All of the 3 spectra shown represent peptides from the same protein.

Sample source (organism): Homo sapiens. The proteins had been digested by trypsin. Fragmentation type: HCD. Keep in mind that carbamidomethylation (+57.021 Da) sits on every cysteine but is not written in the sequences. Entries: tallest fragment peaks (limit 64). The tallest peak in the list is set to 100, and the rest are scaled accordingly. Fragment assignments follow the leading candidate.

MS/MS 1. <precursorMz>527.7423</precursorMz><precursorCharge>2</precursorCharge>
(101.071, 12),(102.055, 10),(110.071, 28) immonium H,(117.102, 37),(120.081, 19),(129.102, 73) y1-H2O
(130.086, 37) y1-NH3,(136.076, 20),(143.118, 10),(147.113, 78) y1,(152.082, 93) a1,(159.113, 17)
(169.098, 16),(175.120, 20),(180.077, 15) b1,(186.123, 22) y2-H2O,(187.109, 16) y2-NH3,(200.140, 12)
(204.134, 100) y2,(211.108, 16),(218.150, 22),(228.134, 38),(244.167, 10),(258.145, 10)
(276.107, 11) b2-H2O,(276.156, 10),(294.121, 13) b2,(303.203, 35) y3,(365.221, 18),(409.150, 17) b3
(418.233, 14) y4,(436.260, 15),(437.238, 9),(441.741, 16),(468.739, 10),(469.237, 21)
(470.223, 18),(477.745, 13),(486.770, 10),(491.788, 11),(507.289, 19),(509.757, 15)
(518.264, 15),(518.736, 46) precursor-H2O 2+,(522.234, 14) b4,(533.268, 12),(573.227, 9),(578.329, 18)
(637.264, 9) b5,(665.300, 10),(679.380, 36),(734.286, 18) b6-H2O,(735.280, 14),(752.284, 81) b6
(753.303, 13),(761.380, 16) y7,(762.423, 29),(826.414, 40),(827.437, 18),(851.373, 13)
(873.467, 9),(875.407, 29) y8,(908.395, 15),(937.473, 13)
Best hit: (ac)-HNDLDDVGK (prob. 0.99)
Apparently also in the isolation window: VQM(ox)TAAAFAK (2+, m/z 527.27): y2 218.150, b2 228.134, y3 365.221, y4 436.260, y6 578.329, y7 679.380, y8 826.414

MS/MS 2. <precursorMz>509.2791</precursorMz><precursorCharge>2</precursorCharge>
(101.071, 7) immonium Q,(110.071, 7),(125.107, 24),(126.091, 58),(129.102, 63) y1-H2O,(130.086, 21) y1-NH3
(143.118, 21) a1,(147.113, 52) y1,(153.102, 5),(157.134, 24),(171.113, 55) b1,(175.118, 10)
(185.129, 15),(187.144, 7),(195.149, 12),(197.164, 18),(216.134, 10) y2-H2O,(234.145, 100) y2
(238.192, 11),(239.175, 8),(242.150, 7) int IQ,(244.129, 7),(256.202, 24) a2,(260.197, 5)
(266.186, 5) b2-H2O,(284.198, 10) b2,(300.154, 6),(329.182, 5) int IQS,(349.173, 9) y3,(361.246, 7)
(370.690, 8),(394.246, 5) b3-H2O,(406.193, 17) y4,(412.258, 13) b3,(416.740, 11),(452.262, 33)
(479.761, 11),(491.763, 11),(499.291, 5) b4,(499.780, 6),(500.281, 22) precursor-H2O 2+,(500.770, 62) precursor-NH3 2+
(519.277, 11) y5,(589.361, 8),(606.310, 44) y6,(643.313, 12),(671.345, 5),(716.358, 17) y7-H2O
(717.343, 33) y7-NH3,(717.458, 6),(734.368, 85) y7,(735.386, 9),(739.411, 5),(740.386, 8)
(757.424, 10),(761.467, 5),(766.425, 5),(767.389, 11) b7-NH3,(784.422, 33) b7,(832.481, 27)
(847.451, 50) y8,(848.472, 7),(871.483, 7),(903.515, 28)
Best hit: (ac)-KIQSLGDSK (prob. 0.90)

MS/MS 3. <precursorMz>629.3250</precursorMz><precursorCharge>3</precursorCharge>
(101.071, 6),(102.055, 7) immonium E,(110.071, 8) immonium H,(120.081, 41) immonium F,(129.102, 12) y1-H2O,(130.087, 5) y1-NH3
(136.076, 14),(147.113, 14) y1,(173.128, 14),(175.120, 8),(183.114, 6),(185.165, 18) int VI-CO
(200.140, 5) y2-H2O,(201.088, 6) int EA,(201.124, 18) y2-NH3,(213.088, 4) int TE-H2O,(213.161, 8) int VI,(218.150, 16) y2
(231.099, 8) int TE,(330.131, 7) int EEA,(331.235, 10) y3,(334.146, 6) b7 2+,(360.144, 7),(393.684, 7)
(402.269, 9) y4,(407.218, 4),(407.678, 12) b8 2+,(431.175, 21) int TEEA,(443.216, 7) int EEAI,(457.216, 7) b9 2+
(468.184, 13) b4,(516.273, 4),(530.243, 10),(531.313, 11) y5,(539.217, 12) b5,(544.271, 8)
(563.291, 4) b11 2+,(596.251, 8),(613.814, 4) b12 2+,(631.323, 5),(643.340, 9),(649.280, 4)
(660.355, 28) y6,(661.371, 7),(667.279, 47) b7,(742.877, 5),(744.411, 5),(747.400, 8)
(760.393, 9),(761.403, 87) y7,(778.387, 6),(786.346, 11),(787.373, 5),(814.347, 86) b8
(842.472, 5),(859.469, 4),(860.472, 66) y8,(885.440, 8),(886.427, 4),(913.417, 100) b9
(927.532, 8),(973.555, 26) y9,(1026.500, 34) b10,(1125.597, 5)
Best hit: (ac)-NSSHAGAFVIVTEEAIAK (prob. 0.99)

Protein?
Alanine--tRNA ligase, cytoplasmic (AARS1, P49588).

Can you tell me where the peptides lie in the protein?
HNDLDDVGK (82-90), KIQSLGDSK (396-404), NSSHAGAFVIVTEEAIAK (730-747).

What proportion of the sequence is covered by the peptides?
Residues covered: 36; residues in the protein: 968; coverage: 4%.